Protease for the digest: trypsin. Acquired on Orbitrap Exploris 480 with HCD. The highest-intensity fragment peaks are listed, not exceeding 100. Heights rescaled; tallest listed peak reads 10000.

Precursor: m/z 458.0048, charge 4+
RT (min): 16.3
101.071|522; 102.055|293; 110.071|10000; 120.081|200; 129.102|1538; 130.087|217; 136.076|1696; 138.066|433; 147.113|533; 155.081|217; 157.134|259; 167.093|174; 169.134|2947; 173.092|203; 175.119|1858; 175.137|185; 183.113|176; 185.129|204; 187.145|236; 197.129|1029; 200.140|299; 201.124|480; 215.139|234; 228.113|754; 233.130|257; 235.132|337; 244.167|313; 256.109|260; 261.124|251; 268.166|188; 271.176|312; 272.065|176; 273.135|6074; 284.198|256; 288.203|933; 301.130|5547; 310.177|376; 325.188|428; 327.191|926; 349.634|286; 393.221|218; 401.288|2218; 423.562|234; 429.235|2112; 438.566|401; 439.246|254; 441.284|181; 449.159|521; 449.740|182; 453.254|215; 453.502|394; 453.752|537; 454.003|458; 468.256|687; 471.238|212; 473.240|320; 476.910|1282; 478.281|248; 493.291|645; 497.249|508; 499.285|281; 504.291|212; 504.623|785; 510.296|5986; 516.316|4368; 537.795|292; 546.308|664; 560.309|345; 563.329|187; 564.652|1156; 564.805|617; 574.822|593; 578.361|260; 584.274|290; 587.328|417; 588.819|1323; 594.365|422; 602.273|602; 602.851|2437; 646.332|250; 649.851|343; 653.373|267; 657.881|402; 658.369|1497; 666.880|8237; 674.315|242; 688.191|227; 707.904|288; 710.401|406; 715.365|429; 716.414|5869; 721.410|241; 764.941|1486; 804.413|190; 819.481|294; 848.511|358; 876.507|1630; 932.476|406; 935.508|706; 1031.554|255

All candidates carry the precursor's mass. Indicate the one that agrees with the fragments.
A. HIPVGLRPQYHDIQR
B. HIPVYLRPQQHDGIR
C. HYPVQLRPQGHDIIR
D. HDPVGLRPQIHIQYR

Choose C, HYPVQLRPQGHDIIR. Ion types: b and y; matched: 4 for A, 3 for B, 22 for C and 2 for D.

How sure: confident
Labelled peaks: 110.071 = immonium H; 666.880 = y11²⁺; 273.135 = a2; 510.296 = y13³⁺; 716.414 = y12²⁺; 301.130 = b2; 516.316 = y4; 169.134 = int PV-CO; 602.851 = y10²⁺; 401.288 = y3; 175.119 = y1; 136.076 = immonium Y; 658.369 = y11-NH3²⁺; 764.941 = y13²⁺; 588.819 = b10²⁺; 476.910 = b12³⁺; 564.652 = y14³⁺; 197.129 = int PV; 288.203 = y2; 327.191 = y5²⁺; 935.508 = y8; 468.256 = y8²⁺; 546.308 = y9²⁺; 453.752 = prec-NH3⁴⁺; 101.071 = immonium Q; 497.249 = b4; 454.003 = prec-NH3⁴⁺ 13C; 325.188 = int PVQ; 710.401 = y6; 657.881 = y11-H2O²⁺; 438.566 = b11³⁺; 453.502 = prec-H2O⁴⁺; 560.309 = b9²⁺; 271.176 = y2-NH3; 537.795 = y9-NH3²⁺; 707.904 = y12-NH3²⁺; 499.285 = y4-NH3; 653.373 = y5; 233.130 = int YP-CO; 261.124 = int YP